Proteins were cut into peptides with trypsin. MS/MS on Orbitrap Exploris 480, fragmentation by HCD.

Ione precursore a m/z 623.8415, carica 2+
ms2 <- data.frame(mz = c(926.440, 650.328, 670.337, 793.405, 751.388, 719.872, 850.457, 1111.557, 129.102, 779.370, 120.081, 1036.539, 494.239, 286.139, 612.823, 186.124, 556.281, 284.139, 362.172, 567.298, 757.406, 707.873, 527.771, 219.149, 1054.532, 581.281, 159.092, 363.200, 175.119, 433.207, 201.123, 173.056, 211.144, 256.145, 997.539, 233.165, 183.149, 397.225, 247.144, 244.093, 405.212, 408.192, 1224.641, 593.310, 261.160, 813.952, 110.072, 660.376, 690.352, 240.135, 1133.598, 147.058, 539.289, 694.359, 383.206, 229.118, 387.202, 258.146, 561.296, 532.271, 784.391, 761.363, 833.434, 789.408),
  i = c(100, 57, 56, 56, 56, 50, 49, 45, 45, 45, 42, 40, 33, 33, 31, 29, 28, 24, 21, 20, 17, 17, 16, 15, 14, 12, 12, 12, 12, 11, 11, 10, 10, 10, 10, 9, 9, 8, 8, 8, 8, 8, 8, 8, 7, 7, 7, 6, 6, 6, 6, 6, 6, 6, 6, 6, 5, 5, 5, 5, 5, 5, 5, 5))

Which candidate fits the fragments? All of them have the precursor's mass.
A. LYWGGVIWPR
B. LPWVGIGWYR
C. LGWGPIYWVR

It's B: LPWVGIGWYR.

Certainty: 0.99
Identified fragments:
159.092	imm(W)
175.119	y1
183.149	a2
211.144	b2
383.206	int(PWV)
397.225	b3
567.298	y9²⁺
581.281	y4
694.359	y5
751.388	y6
833.434	y7-NH3
850.457	y7
1036.539	y8
1133.598	y9
Further peaks fit a co-eluting peptide: GDIFVDLGKFEGVMTSR, 3+, precursor 624.32. Ions: b2 173.056, b3 286.139, y3 363.200, b4 433.207, y4 494.239, y5 593.310, y6 650.328, y7 779.370, y8 926.440, y9 1054.532, y10 1111.557, y11 1224.641